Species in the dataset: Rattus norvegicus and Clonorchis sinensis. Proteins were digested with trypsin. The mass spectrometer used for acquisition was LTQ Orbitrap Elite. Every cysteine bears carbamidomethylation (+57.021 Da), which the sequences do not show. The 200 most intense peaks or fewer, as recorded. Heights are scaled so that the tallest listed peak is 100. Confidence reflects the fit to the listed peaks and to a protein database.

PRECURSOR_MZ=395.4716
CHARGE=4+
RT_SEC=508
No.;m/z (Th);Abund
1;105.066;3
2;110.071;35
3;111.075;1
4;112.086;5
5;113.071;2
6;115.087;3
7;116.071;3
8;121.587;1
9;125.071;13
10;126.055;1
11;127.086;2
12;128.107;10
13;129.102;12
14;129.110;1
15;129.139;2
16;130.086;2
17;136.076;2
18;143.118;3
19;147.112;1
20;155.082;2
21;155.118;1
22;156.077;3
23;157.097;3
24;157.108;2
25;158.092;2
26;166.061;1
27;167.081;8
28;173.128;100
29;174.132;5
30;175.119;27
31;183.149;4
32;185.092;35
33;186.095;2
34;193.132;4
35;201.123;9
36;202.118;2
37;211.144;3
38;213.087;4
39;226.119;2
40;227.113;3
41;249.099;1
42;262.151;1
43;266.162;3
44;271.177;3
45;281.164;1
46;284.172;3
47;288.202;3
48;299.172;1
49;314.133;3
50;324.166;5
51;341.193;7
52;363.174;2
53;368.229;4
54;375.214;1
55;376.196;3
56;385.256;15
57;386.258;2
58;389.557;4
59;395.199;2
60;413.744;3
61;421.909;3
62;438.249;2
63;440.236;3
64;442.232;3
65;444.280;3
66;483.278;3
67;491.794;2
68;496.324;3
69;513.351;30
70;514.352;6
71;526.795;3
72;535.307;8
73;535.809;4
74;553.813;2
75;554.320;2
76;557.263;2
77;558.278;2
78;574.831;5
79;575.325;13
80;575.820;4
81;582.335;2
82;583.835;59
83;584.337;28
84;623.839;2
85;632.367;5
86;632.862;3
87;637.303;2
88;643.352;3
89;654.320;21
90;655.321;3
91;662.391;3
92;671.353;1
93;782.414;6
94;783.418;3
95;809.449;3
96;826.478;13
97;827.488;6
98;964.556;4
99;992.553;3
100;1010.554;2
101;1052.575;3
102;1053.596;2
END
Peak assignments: 175.12 (y1) | 288.20 (y2) | 385.26 (y3) | 193.13 (y3++) | 513.35 (y4) | 826.48 (y7) | 413.74 (y7++) | 491.79 (y8++) | 535.31 (y9++) | 583.84 (y10++) | 389.56 (y10+++) | 632.37 (y11++) | 421.91 (y11+++) | 201.12 (b2) | 157.11 (y1-H2O) | 158.09 (y1-NH3) | 271.18 (y2-NH3) | 368.23 (y3-NH3) | 496.32 (y4-NH3) | 809.45 (y7-NH3) | 483.28 (y8-NH3++) | 1052.58 (y9-NH3) | 526.80 (y9-NH3++) | 574.83 (y10-H2O++) | 575.33 (y10-NH3++) | 173.13 (a2) | 157.10 (int. PS-CO) | 167.08 (int. PS-H2O) | 183.15 (int. PL-CO) | 185.09 (int. PS) | 211.14 (int. PL) | 213.09 (int. DP) | 314.13 (int. PTD) | 341.19 (int. PSR) | 438.25 (int. PPSR) | 442.23 (int. PTDK) | 654.32 (int. PSRPTD) | 112.09 (immonium R-NH3) | 174.13 (a2 isotope) | 186.10 (int. PS isotope) | 386.26 (y3 isotope) | 514.35 (y4 isotope) | 535.81 (y9++ isotope) | 584.34 (y10++ isotope) | 655.32 (int. PSRPTD isotope) | 827.49 (y7 isotope)
Peptide call: SIDPPSRPTDKPLR
Reliability: confident
Elemental formula: C68H115N21O22
Monoisotopic mass: 1577.8526 Da
Precursor error: +3.0 ppm
Bonds covered: 10 of 13
Termini: one end was not made by the enzyme
Stretches of unproven order: S1-I2, P8-D10